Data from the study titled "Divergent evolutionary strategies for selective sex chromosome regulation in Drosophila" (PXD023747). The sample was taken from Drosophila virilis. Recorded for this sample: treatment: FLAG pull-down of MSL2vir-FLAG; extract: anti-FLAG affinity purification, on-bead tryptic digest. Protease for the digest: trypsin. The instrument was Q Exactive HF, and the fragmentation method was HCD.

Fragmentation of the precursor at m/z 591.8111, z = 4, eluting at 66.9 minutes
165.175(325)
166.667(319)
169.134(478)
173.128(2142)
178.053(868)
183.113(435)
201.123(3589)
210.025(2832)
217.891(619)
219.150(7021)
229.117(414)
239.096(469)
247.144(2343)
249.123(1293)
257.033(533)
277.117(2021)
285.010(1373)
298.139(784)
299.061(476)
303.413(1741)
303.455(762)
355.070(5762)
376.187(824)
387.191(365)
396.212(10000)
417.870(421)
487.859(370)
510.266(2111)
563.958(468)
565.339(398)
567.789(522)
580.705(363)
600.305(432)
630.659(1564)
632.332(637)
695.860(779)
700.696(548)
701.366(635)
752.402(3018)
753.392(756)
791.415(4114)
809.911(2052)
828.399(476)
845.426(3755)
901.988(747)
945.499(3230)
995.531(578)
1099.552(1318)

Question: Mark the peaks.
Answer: 791.415 [y6], 396.212 [y6^2+], 510.266 [y8^2+], 567.789 [y9^2+], 695.860 [y11^2+], 752.402 [y12^2+], 809.911 [y13^2+], 845.426 [y14^2+], 563.958 [y14^3+], 901.988 [y15^2+], 945.499 [y16^2+], 630.659 [y16^3+], 247.144 [b2], 376.187 [b3], 219.150 [a2], 173.128 [int SL-CO], 183.113 [int SL-H2O], 201.123 [int SL], 229.117 [int EV], 249.123 [int FE-CO], 277.117 [int FE], 387.191 [int SLAD]

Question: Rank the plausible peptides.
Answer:
1. VFEVSLADLQKDIDPERSFR [0.99]

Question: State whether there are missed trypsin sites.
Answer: After K11 and R17; 2 in total.

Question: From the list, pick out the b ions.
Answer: b2 and b3.

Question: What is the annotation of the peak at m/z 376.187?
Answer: m/z 376.187 corresponds to b3, i.e. the first 3 residues (VFE), charge 1+.